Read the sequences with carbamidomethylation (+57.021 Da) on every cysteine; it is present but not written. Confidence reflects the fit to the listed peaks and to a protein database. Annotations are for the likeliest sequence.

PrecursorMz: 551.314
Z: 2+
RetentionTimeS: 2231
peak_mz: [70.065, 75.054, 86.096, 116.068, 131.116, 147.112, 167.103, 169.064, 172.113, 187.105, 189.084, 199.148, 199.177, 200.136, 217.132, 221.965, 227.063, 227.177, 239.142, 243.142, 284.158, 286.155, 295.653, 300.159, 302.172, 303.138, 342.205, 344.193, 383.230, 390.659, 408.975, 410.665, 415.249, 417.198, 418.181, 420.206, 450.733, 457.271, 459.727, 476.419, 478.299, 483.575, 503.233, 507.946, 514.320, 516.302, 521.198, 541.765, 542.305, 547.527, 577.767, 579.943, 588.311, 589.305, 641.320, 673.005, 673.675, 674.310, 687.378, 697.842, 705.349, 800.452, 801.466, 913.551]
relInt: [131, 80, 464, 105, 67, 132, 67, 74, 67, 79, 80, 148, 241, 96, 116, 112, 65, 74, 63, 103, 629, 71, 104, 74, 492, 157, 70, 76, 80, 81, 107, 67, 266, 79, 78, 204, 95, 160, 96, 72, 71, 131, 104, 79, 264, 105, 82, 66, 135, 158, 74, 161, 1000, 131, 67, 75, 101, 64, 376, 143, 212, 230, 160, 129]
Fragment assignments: 70.065 imm. P; 86.096 imm. L/I; 189.084 b2; 227.177 internal II; 284.158 b3-H2O; 302.172 b3; 344.193 y7++; 415.249 b4; 457.271 y9++; 514.320 b5; 542.305 precursor-H2O++; 588.311 y6; 687.378 y7; 800.452 y8; 913.551 y9
Proposed peptides:
#1 STIIVPAGSTR: 90%
Modifications: none
Chemical formula: C47H84N14O16
Monoisotopic mass: 1100.6190 Da
Share of listed intensity explained: 47%
Backbone bonds with an ion: 4 of 10
Source protein: Transcription factor Pur-alpha 1 (L484_016433, W9R7X0)
Residues: 131-141
Precursor neutral mass: 1100.613 Da
Stretches of unproven order: S1-T2, P6-R11

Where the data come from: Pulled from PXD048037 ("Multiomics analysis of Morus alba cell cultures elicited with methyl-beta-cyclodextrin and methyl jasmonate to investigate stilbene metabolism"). Biological source: Morus alba. The sample: material: suspension culture cells; extract: total protein, phenol extraction, tryptic digest. Protein digestion was performed with trypsin. Instrument: 6550 iFunnel Q-TOF LC/MS (fragmentation by CID).